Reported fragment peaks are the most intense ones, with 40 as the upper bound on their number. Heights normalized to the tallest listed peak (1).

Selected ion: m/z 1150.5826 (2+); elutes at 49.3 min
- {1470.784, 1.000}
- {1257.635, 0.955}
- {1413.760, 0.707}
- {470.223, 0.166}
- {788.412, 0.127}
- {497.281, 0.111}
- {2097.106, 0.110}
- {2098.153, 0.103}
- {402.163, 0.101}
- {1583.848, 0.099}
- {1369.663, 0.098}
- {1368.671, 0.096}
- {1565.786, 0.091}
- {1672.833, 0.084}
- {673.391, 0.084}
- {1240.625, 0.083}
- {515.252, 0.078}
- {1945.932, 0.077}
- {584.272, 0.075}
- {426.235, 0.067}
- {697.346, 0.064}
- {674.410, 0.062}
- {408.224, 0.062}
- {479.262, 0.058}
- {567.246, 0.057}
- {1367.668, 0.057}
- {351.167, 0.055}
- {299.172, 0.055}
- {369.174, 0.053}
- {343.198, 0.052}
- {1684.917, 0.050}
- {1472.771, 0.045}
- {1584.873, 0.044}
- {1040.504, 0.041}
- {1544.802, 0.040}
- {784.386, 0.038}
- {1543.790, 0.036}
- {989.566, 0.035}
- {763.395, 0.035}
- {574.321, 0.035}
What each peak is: internal NAL = 299.17; internal SENA = 402.16; internal SLQP = 426.24; internal PGSLD = 470.22; b5 = 515.25; y5 = 574.32; y6 = 673.39; b7-H2O = 697.35; b8-H2O = 784.39; y7 = 788.41; y12-NH3 = 1240.63; y12 = 1257.64; y13-H2O = 1367.67; y13-NH3 = 1368.67; y13-NH3 iso1 = 1369.66; y16 = 1672.83
Peptide: LSENALSSLQPGSLDDVENLAK
Assignment confidence: probable
PTMs: none
Molecular formula: C97H162N26O38
Calculated monoisotopic mass: 2299.1543 Da
Error: -1.6 ppm
Backbone bonds with an ion: 6 of 21
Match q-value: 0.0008
Protein match: Chondroadherin (Chad, O55226)
Organism: Mus musculus
Specificity: one end was not made by the enzyme

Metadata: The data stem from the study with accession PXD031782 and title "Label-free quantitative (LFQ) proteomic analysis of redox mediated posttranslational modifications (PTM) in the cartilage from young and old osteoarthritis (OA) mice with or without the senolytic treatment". This one is from Mus musculus. Experimental condition: strain: C57BL/6; material: knee joint cartilage; health: osteoarthritis (anterior cruciate ligament transection). The digestion used trypsin. The peptides were measured on Q Exactive HF.